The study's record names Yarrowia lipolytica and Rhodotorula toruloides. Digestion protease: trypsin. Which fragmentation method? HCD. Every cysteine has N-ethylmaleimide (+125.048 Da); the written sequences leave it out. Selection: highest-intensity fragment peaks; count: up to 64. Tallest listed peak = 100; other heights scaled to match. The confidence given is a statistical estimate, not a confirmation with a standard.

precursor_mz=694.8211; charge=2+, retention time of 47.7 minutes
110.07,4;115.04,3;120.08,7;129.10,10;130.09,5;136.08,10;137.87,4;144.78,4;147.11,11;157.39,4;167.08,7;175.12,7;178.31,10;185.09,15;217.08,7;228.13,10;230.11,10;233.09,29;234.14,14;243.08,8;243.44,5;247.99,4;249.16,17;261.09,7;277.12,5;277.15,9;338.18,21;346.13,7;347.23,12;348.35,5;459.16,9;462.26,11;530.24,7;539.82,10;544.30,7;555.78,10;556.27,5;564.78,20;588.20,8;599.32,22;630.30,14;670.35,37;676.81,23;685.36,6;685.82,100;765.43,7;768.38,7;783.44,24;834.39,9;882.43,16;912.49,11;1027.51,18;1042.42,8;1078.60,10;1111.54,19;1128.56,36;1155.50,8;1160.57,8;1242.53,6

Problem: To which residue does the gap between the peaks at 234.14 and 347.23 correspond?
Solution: With a residue mass of 113.08, leucine or isoleucine (L/I) matches the gap of 113.09.

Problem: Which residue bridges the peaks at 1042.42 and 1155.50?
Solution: Here the gap is 113.08, a match for leucine or isoleucine (L/I) with its residue mass of 113.08.

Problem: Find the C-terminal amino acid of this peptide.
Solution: K, that is, lysine.

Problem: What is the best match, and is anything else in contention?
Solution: {"EMTDELAHDLSK": 0.99}

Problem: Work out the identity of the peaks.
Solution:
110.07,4 imm. H;115.04,3 ?;120.08,7 ?;129.10,10 y1-18;130.09,5 y1-17;136.08,10 ?;137.87,4 ?;144.78,4 ?;147.11,11 y1;157.39,4 ?;167.08,7 ?;175.12,7 ?;178.31,10 ?;185.09,15 ?;217.08,7 internal TD;228.13,10 ?;230.11,10 ?;233.09,29 a2;234.14,14 y2;243.08,8 b2-18;243.44,5 ?;247.99,4 ?;249.16,17 ?;261.09,7 b2;277.12,5 ?;277.15,9 ?;338.18,21 ?;346.13,7 internal TDE;347.23,12 y3;348.35,5 ?;459.16,9 b4-18;462.26,11 y4;530.24,7 ?;539.82,10 ?;544.30,7 ?;555.78,10 y10-18^2;556.27,5 y10-17^2;564.78,20 y10^2;588.20,8 b5-18;599.32,22 y5;630.30,14 y11^2;670.35,37 y6;676.81,23 ?;685.36,6 ?;685.82,100 precursor-18^2;765.43,7 y7-18;768.38,7 ?;783.44,24 y7;834.39,9 ?;882.43,16 ?;912.49,11 y8;1027.51,18 y9;1042.42,8 b9;1078.60,10 ?;1111.54,19 y10-17;1128.56,36 y10;1155.50,8 b10;1160.57,8 ?;1242.53,6 b11

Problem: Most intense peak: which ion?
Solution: Assignment for m/z 685.82: precursor-18^2, i.e. the whole peptide after loss of water.